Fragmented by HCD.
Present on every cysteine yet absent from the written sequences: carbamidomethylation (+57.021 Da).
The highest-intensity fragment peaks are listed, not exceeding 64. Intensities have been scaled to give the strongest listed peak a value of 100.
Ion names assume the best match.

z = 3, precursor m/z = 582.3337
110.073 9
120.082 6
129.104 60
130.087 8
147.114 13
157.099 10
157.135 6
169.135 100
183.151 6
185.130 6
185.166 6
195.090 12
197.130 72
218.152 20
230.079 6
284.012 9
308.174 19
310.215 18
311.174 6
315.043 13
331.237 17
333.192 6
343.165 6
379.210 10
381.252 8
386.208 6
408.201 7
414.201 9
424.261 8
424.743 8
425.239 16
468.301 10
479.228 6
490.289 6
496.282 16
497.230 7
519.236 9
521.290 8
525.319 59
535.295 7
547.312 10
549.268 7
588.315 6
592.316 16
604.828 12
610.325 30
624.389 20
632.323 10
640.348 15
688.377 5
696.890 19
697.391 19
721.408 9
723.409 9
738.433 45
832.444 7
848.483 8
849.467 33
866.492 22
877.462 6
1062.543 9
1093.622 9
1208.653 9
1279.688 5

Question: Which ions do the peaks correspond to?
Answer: 147.114: y1 +K | 218.152: y2 +A | 331.237: y3 +I | 468.301: y4 +H | 525.319: y5 +G | 624.389: y6 +V | 738.433: y7 +N | 866.492: y8 +Q | 490.289: y9(2+) +I | 1093.622: y11 +GG | 547.312: y11(2+) | 1208.653: y12 +D | 604.828: y12(2+) | 1279.688: y13 +A | 640.348: y13(2+) | 696.890: y14(2+) +I | 157.099: b2 +GV | 130.087: y1-NH3 | 721.408: y7-NH3 | 849.467: y8-NH3 | 425.239: y8-NH3(2+) | 688.377: y14-NH3(2+) | 129.104: a2 | 157.135: int. IA-CO | 169.135: int. VP-CO | 185.130: int. IA | 195.090: int. GH | 197.130: int. VP | 230.079: int. DGG | 308.174: int. GHI | 310.215: int. PVI | 343.165: int. DGGI | 379.210: int. GHIA | 381.252: int. PVIA | 408.201: int. NVGH | 496.282: int. PVIAD | 110.073: imm(H) | 697.391: y14(2+)+i

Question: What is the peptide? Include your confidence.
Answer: GVPVIADGGIQNVGHIAK, probability 99%

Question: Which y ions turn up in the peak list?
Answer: y1, y2, y3, y4, y5, y6, y7, y8, y9, y11, y12, y13 and y14.